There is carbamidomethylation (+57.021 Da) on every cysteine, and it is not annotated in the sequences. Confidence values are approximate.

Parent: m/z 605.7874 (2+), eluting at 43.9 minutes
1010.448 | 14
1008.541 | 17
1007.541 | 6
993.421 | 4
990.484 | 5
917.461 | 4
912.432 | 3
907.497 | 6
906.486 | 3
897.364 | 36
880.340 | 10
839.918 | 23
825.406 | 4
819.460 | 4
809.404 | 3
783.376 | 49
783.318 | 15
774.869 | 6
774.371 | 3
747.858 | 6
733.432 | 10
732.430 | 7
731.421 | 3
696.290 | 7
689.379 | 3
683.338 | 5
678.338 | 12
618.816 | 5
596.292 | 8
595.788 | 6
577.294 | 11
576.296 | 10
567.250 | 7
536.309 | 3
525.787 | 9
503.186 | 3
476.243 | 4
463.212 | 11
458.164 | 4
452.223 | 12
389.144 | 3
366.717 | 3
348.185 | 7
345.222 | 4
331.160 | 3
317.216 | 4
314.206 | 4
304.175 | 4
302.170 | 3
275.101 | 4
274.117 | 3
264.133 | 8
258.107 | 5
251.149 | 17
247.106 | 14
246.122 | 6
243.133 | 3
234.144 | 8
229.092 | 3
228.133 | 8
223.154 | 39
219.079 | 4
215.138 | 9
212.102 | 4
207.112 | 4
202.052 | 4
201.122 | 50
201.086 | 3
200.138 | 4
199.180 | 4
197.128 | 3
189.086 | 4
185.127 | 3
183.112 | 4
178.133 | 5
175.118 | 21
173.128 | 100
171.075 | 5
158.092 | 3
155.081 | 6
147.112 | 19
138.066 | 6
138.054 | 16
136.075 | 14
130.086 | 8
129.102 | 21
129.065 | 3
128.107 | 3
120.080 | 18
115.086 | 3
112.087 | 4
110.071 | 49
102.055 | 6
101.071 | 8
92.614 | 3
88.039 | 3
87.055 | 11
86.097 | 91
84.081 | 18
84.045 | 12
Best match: SLINSEDYNR
Posterior probability: 99%
Modifications: none; Elemental formula: C50H79N15O20; Share of listed intensity explained: 40%; Backbone bonds with an ion: 7 of 9; Protein match: NACHT, LRR and PYD domains-containing protein 5-like (LOC115590254, A0A671TSK5); Protein positions: 201-210; Observed mass: 1209.560 Da; Residues whose order the peaks leave open: S1-L2, Y8-N9
Peak identities: 173.128 a2; 86.097 imm(L/I); 201.122 b2; 897.364 y7; 175.118 y1; 783.318 y6; 1010.448 y8; 136.075 imm(Y); 452.223 y3; 84.045 imm(E-H2O); 87.055 imm(N); 880.340 y7-NH3; 696.290 y5; 567.250 y4; 102.055 imm(E); 993.421 y8-NH3; 112.087 imm(R-NH3); 183.112 b2-H2O; 314.206 b3; 88.039 imm(D); 158.092 y1-NH3
Looks chimeric with: QYNNLLDNSK, charge 2, m/z 604.80; its peaks: 147.112 y1; 234.144 y2; 348.185 y3; 463.212 y4; 576.296 y5; 689.379 y6; 917.461 y8

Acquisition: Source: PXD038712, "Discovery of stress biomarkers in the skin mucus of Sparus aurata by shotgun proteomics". Sampled organism(s): Sparus aurata. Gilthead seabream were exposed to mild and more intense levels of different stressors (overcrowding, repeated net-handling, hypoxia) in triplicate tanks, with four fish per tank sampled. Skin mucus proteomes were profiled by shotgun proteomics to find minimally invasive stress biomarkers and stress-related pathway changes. Digestion protease: trypsin. Instrument | Q Exactive.